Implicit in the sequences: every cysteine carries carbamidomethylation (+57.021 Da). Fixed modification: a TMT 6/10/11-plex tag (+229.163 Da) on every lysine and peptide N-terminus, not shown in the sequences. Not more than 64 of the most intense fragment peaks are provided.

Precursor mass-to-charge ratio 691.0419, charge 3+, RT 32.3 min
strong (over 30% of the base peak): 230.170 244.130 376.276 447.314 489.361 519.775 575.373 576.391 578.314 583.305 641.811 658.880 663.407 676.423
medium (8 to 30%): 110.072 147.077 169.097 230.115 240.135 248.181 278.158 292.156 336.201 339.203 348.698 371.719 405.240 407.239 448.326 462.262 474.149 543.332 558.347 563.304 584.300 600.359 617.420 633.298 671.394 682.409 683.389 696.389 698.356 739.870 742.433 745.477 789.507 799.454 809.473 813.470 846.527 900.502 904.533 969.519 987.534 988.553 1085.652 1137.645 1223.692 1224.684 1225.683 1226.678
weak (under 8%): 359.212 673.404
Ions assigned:
* 376.276 = y1
* 447.314 = y2
* 575.373 = y3
* 676.423 = y4
* 789.507 = y5
* 904.533 = y6
* 359.212 = b1
* 583.305 = b3
* 292.156 = b3++
* 696.389 = b4
* 348.698 = b4++
* 809.473 = b5
* 405.240 = b5++
* 462.262 = b6++
* 519.775 = b7++
* 584.300 = b8++
* 641.811 = b9++
* 698.356 = b10++
* 558.347 = y3-NH3
* 633.298 = b9-NH3++
* 739.870 = b11-H2O++
* 230.115 = int TQ
* 474.149 = int NDED
* 110.072 = imm. H
* 230.170 = cleaved tag
Top candidate: ESHLLNDEDLTQAK
Confidence: 0.99
Modifications: only the fixed ones | Formula: C83[13C]8H149N21[15N]2O31 | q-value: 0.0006 | Source protein: Myosin phosphatase Rho-interacting protein (Mprip, Q9ERE6) | Organism: Rattus norvegicus | Stretches of unproven order: S2-H3

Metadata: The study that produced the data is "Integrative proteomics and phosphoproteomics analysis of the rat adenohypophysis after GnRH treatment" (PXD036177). Sample: Rattus norvegicus. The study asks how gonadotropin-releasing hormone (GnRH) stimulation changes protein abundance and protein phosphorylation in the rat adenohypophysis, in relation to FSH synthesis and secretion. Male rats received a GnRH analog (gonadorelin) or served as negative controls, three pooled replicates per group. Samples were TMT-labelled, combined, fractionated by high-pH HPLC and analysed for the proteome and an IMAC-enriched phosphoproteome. Experimental condition: material: adenohypophysis; multiplexed conditions: negative control and GnRH (gonadorelin) treated. Proteins were subjected to digestion with trypsin. Data were collected with HCD fragmentation on Q Exactive HF.